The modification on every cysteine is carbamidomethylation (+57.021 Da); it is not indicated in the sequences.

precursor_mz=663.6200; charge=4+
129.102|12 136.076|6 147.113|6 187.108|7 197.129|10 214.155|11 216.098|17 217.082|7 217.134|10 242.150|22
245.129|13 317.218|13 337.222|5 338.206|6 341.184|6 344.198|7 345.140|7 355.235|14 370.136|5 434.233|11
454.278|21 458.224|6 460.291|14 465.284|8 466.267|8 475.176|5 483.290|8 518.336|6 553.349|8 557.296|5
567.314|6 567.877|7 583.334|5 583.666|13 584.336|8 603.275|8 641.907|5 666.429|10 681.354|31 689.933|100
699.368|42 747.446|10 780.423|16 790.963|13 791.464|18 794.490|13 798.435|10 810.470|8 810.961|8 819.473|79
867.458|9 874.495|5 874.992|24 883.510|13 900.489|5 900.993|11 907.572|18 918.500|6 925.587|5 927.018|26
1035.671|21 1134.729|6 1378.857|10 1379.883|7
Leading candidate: QLLQTDVSQGSDPFVKIQLVHGLK picked at isotope +1 90%
Elemental formula: C119H196N32O36 | Share of listed intensity explained: 87% | Bonds covered: 20 of 23 | Source protein: Synaptotagmin-17 (SYT17, Q9BSW7) | Species: Homo sapiens
Peak assignments: y1 = 147.11, y3 = 317.22, y4 = 454.28, y5 = 553.35, y6 = 666.43, y7 = 794.49, y8 = 907.57, y9 = 1035.67, y9^2 = 518.34, y10 = 1134.73, y10^2 = 567.88, y12 = 1378.86, y12^2 = 689.93, y12^3 = 460.29, y13^2 = 747.45, y14^2 = 790.96, y15^2 = 819.47, y16^2 = 883.51, y17^2 = 927.02, b2 = 242.15, b3 = 355.24, b4 = 483.29, b5 = 584.34, b6 = 699.37, b7 = 798.44, y1-H2O = 129.10, y15-H2O^2 = 810.47, y15-NH3^2 = 810.96, y16-H2O^2 = 874.50, y16-NH3^2 = 874.99, y17-NH3^2 = 918.50, b3-H2O = 337.22, b3-NH3 = 338.21, b4-H2O = 465.28, b4-NH3 = 466.27, b5-NH3 = 567.31, b6-H2O = 681.35, b7-H2O = 780.42, b8-H2O = 867.46, a2 = 214.16, VS internal = 187.11, SQ internal = 216.10, TD internal = 217.08, PF-CO internal = 217.13, PF internal = 245.13, PFV internal = 344.20, QTD internal = 345.14, LQTD internal = 458.22, y14^2 iso1 = 791.46

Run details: In terms of species, the sample is from Homo sapiens. Digestion of the proteins employed trypsin. Peptide fragmentation: HCD.